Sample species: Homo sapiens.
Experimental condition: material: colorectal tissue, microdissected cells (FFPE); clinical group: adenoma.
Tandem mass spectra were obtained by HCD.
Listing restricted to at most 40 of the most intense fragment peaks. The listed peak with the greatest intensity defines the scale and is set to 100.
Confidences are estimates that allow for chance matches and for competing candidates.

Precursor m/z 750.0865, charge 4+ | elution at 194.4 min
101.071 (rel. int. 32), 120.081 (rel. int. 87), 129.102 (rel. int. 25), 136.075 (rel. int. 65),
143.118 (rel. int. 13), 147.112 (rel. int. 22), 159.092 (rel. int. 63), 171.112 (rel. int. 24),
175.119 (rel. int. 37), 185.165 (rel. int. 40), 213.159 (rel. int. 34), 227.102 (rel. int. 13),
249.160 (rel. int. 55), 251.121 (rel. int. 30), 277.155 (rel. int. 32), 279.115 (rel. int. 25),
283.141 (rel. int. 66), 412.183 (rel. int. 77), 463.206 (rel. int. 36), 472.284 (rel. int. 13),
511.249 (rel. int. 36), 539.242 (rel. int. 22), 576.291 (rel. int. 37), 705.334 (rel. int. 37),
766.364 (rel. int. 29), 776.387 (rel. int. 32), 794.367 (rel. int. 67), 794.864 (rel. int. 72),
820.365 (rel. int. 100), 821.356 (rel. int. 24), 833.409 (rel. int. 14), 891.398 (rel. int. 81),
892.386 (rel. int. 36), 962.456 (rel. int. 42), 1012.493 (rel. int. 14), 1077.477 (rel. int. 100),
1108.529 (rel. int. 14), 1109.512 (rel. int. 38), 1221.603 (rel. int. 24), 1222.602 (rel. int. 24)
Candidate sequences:
1. SSC[Carbamidomethyl]GC[Carbamidomethyl]TFQGLQLAPGQEVWADELC[Carbamidomethyl]QR | 0.90
Monoisotopic mass: 2996.3215 Da; Error: -1.5 ppm; Intensity explained: 61%; Species: Homo sapiens; Precursor neutral mass: 2996.317 Da; Order taken from the database: S1-A13, P14-V18, C24-Q25
Interpreted peaks: 101.071 is Q immonium, 120.081 is F immonium, 143.118 is GL-CO internal, 159.092 is W immonium, 171.112 is GL internal, 175.119 is y1, 283.141 is PGQ internal, 412.183 is PGQE internal, 463.206 is y3, 511.249 is PGQEV internal, 539.242 is y8++, 576.291 is y4, 705.334 is y5, 794.367 is y13++, 794.864 is y13++ isotope, 820.365 is y6, 891.398 is y7, 1077.477 is y8